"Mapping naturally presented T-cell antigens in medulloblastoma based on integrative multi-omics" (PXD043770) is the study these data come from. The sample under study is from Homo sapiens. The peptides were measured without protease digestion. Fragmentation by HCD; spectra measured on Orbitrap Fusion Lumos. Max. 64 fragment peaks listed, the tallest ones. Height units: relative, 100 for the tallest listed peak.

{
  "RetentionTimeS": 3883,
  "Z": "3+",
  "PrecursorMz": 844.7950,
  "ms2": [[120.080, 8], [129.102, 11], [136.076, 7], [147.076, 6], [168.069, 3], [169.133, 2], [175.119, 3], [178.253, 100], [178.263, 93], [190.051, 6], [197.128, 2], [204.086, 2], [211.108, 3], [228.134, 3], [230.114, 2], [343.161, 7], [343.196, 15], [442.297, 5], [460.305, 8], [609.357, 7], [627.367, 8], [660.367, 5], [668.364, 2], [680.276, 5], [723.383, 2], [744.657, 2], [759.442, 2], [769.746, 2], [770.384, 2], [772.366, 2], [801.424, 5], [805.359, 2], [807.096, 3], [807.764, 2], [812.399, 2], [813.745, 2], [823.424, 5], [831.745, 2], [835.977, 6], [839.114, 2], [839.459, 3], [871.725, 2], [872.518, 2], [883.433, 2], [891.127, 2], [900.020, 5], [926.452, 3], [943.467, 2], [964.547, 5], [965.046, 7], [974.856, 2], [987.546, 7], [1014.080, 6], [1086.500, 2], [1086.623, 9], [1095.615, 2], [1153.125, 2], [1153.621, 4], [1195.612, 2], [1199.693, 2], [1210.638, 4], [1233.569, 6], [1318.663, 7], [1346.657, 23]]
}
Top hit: INDYVEKGTQGKIVDLVKELDR - almost certain, 99%
PTMs: none
Error: +1.4 ppm
Share of listed intensity explained: 20%
Bond coverage: 14 of 21
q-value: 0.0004
Protein match: Alpha-1-antitrypsin (SERPINA1, P01009)
Position in protein: 181-202
Species: Homo sapiens
Matched peaks: 136.076 [imm Y], 175.119 [y(1)+], 211.108 [b(2)-NH3+], 228.134 [b(2)+], 343.161 [b(3)+], 660.367 [y(5)+], 759.442 [y(6)+], 807.096 [y(21)+++], 835.977 [y(15)++], 839.114 [parent-NH3+++], 872.518 [y(7)+], 900.020 [y(16)++], 964.547 [y(17)++], 965.046 [y(17)++ M+1], 987.546 [y(8)+], 1014.080 [y(18)++], 1086.623 [y(9)+], 1095.615 [y(19)++], 1153.125 [y(20)++], 1153.621 [y(20)++ M+1], 1199.693 [y(10)+]